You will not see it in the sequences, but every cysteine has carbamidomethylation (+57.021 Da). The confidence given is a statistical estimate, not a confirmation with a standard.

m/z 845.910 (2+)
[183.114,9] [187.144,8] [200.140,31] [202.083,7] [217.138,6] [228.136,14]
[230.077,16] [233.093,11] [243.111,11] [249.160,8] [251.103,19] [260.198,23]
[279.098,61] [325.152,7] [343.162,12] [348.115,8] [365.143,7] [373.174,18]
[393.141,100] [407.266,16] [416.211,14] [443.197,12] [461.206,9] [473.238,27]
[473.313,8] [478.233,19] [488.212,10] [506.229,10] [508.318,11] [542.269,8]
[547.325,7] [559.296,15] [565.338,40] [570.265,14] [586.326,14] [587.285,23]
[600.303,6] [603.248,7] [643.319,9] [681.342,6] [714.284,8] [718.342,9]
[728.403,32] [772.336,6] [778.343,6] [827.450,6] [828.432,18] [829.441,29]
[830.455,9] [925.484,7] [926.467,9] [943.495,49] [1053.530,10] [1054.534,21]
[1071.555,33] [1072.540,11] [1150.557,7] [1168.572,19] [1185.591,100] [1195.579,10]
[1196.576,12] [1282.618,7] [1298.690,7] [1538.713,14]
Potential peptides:
#1 YDNINQNTYGTFLK - 99%
PTMs: none
Monoisotopic mass: 1689.7999 Da
Share of listed intensity explained: 67%
Cleavages seen: 11 of 13
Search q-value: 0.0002
Neutral mass: 1689.805 Da
Peak labels:
* 200.140 = internal NI-CO
* 202.083 = internal DN-CO
* 228.136 = internal NI
* 230.077 = internal DN
* 243.111 = internal NQ
* 251.103 = a2
* 260.198 = y2
* 279.098 = b2
* 343.162 = internal DNI
* 365.143 = a3
* 393.141 = b3
* 407.266 = y3
* 478.233 = a4
* 488.212 = b4-H2O
* 506.229 = b4
* 508.318 = y4
* 547.325 = y5-H2O
* 565.338 = y5
* 603.248 = b5-NH3
* 728.403 = y6
* 829.441 = y7
* 925.484 = y8-H2O
* 926.467 = y8-NH3
* 943.495 = y8
* 1053.530 = y9-H2O
* 1054.534 = y9-NH3
* 1071.555 = y9
* 1168.572 = y10-NH3
* 1185.591 = y10
* 1298.690 = y11

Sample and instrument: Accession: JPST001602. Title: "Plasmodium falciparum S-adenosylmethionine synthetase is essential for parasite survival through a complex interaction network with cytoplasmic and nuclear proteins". Experimental condition: organism: Plasmodium falciparum; strain: NF54; extract: streptavidin pull-down of biotinylated proteins; method: nanoLC-MS/MS Orbitrap Exploris 480 DDA positive mode. Proteins were cut into peptides with trypsin. Dissociation method: HCD.